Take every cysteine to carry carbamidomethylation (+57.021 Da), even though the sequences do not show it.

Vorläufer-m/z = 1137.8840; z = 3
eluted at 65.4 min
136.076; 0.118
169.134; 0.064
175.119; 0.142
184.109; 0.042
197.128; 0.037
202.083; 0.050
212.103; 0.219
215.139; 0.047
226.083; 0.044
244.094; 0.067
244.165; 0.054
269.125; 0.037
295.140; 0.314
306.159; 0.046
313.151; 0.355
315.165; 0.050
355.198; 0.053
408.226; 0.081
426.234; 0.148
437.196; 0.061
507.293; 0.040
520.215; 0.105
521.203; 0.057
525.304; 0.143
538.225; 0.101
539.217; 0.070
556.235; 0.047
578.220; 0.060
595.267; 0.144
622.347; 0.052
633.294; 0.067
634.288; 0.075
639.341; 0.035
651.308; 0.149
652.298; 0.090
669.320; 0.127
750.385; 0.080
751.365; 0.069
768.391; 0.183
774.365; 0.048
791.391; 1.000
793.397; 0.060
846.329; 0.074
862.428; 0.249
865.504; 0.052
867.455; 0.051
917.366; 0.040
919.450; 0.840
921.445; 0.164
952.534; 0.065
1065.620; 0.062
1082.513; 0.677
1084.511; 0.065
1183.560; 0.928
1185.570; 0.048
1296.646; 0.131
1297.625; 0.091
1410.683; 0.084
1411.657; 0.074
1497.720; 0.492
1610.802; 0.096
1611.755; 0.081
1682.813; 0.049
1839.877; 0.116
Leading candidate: ENPNTIVVAGGDNYQGTAISNLTYGAPVSAMMR, 99%
Mods: none
Molecular formula: C145H231N41O50S2
Calculated monoisotopic mass: 3410.6235 Da
Intensity explained: 78%
Bonds covered: 18 of 32
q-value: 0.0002
From protein: 5'-nucleotidase (TPE_0395, S6A2R0)
Explained peaks: {"791.391": "y7", "1183.560": "y11", "919.450": "y9", "1082.513": "y10", "1497.720": "y14", "313.151": "a3", "862.428": "y8", "212.103": "internal NP", "768.391": "b7", "651.308": "b6-H2O", "426.234": "internal PNTI", "595.267": "y5", "525.304": "internal PNTIV", "175.119": "y1", "1296.646": "y12", "669.320": "b6", "136.076": "imm Y", "538.225": "b5-H2O", "1610.802": "y15", "652.298": "b6-NH3", "1410.683": "y13", "750.385": "b7-H2O", "751.365": "b7-NH3", "244.094": "b2", "169.134": "internal PV-CO", "437.196": "y3", "521.203": "internal DNYQ", "355.198": "internal APVS", "867.455": "b8", "202.083": "internal SN", "315.165": "internal ISN", "774.365": "y7-NH3", "215.139": "internal TI", "556.235": "b5", "306.159": "y2", "226.083": "b2-H2O", "184.109": "internal NP-CO", "197.128": "internal PV"}

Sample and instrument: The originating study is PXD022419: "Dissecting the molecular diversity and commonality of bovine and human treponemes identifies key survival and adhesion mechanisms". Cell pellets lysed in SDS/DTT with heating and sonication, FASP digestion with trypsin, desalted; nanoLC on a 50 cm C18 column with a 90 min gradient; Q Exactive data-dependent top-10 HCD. Sample conditions: organism: Treponema pedis; material: cell pellet. Proteins were digested with trypsin. Instrument: Q Exactive.